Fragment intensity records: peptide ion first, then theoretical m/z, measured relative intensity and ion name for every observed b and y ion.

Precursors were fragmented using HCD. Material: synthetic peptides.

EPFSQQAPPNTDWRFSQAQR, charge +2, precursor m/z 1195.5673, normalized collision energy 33
175.12 26 y(1)
589.31 7 y(5)
717.32 5 b(6)
736.37 5 y(6)
788.36 33 b(7)
801.89 30 y(13)++
837.41 7 y(14)++
1078.55 100 y(8)
1082.52 7 y(18)++
1131.05 70 y(19)++
1312.58 11 b(12)

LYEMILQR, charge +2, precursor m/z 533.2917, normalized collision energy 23
175.12 5 y(1)
277.15 42 b(2)
303.18 9 y(2)
395.22 3 y(6)++
406.20 18 b(3)
416.26 23 y(3)
476.75 8 y(7)++
529.35 18 y(4)
537.24 8 b(4)
650.32 6 b(5)
660.39 32 y(5)
763.41 3 b(6)
789.43 100 y(6)
891.46 1 b(7)
952.49 17 y(7)

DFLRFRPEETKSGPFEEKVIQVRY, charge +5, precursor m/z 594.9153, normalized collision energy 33
182.08 5 y(1)
219.13 1 y(3)++
263.10 5 b(2)
283.16 2 y(4)++
338.18 10 y(2)
339.70 14 y(5)++
376.19 1 b(3)
389.23 1 y(6)++
418.23 11 b(6)++
437.25 35 y(3)
453.28 6 y(7)++
469.93 33 y(11)+++
473.92 1 b(11)+++
488.93 3 y(12)+++
502.93 9 b(12)+++
517.80 7 y(8)++
517.94 1 y(13)+++
521.94 15 b(13)+++
531.28 7 b(8)++
532.29 4 b(4)
554.29 5 b(14)+++
565.31 100 y(4)
582.32 14 y(9)++
594.32 20 y(15)+++
603.31 5 b(15)+++
637.34 14 y(16)+++
646.32 30 b(16)+++
646.33 30 b(10)++
655.86 24 y(10)++
678.39 66 y(5)
680.35 5 y(17)+++
689.34 24 b(17)+++
704.39 12 y(11)++
710.37 28 b(11)++
712.70 2 y(18)+++
732.04 39 b(18)+++
732.90 7 y(12)++
753.89 4 b(12)++
765.06 15 b(19)+++
776.41 10 y(13)++
777.46 19 y(6)
782.40 12 b(13)++
802.75 1 b(20)+++
840.46 1 y(14)++
890.98 1 y(15)++
904.46 3 b(15)++
955.50 1 y(16)++
968.98 7 b(16)++
1020.03 2 y(17)++
1033.50 7 b(17)++
1163.64 1 y(9)

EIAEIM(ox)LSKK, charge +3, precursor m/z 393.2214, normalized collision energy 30
147.11 59 y(1)
243.13 13 b(2)
275.21 23 y(2)
311.68 23 y(5)++
314.17 18 b(3)
362.24 58 y(3)
368.23 86 y(6)++
432.75 31 y(7)++
468.27 100 y(8)++
475.32 80 y(4)
524.81 2 y(9)++
622.36 87 y(5)
735.44 80 y(6)
864.49 11 y(7)
935.52 2 y(8)

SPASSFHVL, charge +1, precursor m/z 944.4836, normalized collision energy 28
368.23 30 y(3)
577.26 12 b(6)
602.33 10 y(5)
689.36 15 y(6)
714.32 68 b(7)
813.39 100 b(8)

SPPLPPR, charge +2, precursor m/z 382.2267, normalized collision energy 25
175.12 3 y(1)
185.09 20 b(2)
272.17 1 y(2)
282.14 3 b(3)
290.18 8 y(5)++
338.71 22 y(6)++
369.22 19 y(3)
395.23 2 b(4)
482.31 6 y(4)
579.36 100 y(5)
676.41 1 y(6)